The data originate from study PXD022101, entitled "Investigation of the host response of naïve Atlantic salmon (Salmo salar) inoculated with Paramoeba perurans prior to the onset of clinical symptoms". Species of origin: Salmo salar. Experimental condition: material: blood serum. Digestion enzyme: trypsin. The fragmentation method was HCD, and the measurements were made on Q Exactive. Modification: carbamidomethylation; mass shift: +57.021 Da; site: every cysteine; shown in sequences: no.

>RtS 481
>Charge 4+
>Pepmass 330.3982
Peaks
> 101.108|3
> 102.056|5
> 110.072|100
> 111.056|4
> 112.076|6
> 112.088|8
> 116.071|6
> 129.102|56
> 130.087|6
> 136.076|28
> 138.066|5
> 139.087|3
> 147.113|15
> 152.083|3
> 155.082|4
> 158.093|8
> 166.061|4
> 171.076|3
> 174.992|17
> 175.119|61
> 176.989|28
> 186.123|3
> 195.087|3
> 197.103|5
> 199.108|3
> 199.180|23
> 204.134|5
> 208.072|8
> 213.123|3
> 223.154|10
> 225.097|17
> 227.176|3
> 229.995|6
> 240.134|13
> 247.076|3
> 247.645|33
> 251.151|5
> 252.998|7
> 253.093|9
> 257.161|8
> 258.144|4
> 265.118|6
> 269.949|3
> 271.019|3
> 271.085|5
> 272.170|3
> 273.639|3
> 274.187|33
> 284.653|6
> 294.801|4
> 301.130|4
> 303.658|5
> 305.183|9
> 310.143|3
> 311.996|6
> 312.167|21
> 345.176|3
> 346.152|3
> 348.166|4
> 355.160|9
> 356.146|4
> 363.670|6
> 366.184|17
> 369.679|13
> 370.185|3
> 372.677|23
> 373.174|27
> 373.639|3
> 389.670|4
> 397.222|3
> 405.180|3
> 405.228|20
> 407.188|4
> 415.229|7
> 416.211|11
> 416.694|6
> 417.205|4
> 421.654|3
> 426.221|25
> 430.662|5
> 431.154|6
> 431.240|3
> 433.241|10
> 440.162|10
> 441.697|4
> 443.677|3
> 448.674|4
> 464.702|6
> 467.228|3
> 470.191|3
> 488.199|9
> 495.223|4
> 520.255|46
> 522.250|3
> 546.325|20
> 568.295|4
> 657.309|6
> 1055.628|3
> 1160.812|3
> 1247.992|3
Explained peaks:
175.12: y1
274.19: y2
405.23: y3
520.26: y4
657.31: y5
372.68: y6^2
258.14: b2
373.17: b3
488.20: b4
158.09: y1-NH3
257.16: y2-NH3
363.67: y6-H2O^2
407.19: y7-H2O^2
464.70: y8-H2O^2
240.13: b2-H2O
355.16: b3-H2O
356.15: b3-NH3
470.19: b4-H2O
448.67: b8-H2O^2
101.11: a1
345.18: a3
102.06: Imm-E
110.07: Imm-H
112.09: Imm-R-NH3
Best match: KEDDSSHDMVR
Chance of being right: 99%
Modifications: none
Elemental formula: C51H83N17O22S
Precursor error: +1.3 ppm
Cleavages seen: 9 of 10
Measured neutral mass: 1317.564 Da